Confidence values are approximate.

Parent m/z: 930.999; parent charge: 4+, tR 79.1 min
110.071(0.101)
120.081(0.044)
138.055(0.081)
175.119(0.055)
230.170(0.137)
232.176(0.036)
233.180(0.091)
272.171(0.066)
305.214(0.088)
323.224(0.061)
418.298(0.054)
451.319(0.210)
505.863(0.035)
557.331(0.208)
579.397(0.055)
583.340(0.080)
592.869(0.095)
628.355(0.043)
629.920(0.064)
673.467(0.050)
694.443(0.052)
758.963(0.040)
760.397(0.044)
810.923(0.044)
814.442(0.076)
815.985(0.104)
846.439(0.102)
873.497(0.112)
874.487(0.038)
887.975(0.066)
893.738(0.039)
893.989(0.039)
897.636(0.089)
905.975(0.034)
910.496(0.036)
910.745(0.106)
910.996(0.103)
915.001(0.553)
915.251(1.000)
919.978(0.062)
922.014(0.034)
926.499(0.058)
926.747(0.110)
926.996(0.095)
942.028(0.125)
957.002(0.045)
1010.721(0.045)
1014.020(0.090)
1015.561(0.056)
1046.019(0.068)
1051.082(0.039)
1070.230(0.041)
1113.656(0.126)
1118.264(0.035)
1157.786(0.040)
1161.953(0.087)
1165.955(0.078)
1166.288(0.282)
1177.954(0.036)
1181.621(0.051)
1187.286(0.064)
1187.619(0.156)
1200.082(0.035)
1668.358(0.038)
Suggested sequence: none found

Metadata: The sample analysed here came from Homo sapiens. The protease used was trypsin. Fragment spectra were generated by HCD and measured on Orbitrap Exploris 480.